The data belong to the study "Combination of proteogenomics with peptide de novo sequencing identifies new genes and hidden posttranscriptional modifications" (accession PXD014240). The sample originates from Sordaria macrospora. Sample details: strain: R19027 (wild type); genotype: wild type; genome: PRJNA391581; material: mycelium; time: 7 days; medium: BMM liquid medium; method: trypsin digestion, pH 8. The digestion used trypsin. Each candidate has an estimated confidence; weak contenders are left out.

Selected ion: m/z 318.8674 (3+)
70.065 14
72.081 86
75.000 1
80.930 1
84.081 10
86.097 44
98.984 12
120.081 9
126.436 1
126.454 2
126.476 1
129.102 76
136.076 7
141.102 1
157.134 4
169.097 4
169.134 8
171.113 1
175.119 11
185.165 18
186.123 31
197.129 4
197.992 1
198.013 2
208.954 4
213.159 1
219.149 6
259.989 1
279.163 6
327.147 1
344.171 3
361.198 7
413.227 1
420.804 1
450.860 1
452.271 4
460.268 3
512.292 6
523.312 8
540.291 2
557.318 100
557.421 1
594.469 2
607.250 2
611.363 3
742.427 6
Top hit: VLGKPVWR
Assignment confidence: near certain, 99%
Theoretical neutral mass: 953.5811 Da; Explained intensity: 68%; Bond coverage: 5 of 7; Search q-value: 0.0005; Protein: Mandelate racemase/muconate lactonizing enzyme C-terminal domain-containing protein (SMACR_03881, A0A8S8ZP60); Stretches of unproven order: V1-L2, G3-K4
Peak labels: imm P = 70.065, imm V = 72.081, imm K-17 = 84.081, imm L/I = 86.097, PV-28 internal = 169.134, LG internal = 171.113, y1 = 175.119, a2 = 185.165, GK internal = 186.123, PV internal = 197.129, b2 = 213.159, y4(2+) = 279.163, y2-17 = 344.171, y2 = 361.198, y3 = 460.268, y4-17 = 540.291, y4 = 557.318, y6 = 742.427